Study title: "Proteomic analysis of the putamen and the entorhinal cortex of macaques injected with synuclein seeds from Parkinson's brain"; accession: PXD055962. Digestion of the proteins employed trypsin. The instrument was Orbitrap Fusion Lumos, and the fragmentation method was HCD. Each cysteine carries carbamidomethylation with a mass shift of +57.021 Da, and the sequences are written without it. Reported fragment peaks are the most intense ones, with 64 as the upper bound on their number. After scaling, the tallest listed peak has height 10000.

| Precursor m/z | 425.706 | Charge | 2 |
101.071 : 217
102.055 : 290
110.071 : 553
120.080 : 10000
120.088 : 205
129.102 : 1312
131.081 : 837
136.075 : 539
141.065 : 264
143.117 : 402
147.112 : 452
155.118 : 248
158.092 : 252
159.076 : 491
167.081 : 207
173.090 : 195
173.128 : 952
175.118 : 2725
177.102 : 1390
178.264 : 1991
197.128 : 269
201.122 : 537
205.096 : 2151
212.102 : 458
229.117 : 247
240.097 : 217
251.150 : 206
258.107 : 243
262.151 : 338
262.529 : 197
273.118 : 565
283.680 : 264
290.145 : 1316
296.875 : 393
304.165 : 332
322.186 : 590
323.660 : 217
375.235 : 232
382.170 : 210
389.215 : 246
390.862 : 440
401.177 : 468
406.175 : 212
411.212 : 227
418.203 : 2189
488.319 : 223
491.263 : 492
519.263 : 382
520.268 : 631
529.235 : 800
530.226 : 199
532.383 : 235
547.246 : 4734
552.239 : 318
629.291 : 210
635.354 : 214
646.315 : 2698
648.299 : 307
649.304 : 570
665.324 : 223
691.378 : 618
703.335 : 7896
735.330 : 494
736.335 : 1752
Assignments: 120.080: immonium F, 703.335: y6, 547.246: y4, 175.118: y1, 646.315: y5, 418.203: y3, 205.096: b2, 177.102: a2, 290.145: y2, 529.235: y4-H2O, 273.118: y2-NH3, 201.122: internal-VE-CO, 401.177: y3-NH3, 304.165: b3, 102.055: immonium E, 158.092: y1-NH3, 229.117: internal-VE, 258.107: internal-EQ, 240.097: internal-EQ-H2O, 323.660: y5²⁺, 101.071: immonium Q, 629.291: y5-NH3
Possible peptides:
  FGVEQDR 0.99
Mods: none
Chemical formula: C36H55N11O13
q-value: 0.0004
Protein match: Cortactin (CTTN, A0A2I3LQF0)
Position in protein: 88-94
Residues whose order the peaks leave open: none